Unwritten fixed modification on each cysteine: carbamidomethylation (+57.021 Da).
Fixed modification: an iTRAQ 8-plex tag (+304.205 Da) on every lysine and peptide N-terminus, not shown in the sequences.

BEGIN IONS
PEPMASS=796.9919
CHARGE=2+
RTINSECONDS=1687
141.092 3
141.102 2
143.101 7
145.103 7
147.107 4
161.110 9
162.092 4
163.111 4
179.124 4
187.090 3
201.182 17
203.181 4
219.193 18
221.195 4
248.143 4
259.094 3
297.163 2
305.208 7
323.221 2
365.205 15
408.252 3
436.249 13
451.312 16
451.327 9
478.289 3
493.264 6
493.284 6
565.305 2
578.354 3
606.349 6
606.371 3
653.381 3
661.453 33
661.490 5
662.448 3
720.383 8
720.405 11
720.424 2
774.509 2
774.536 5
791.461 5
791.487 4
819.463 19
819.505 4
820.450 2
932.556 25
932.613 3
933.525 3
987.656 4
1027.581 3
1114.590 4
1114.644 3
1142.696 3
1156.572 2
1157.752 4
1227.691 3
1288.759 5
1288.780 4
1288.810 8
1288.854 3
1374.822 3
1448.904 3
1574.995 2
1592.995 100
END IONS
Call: MGINVIPLK (confidence 90%)
Modifications: only the fixed ones
Elemental formula: C59[13C]14H129N17[15N]2O17S
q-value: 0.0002
Protein: Synaptotagmin (Ahy_A03g016421, A0A445E374)
Location: 342-350
Species: Arachis hypogaea
What each peak is: [(1592.995, "precursor"), (661.453, "y3"), (932.556, "b6"), (819.463, "b5"), (451.312, "y1"), (436.249, "b1"), (720.405, "b4"), (606.349, "b3"), (493.284, "b2"), (774.536, "y4"), (987.656, "y6"), (1157.752, "y8"), (578.354, "a3"), (408.252, "a1"), (1142.696, "b8")]

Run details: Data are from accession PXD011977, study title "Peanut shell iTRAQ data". Sample source (organism): Arachis hypogaea. The sample: run type: fraction series; material: shell; extract: high-pH reversed-phase peptide fraction; itraq channels: mixed treatment conditions. The peptides come from proteins digested with trypsin. Instrument used: TripleTOF 5600.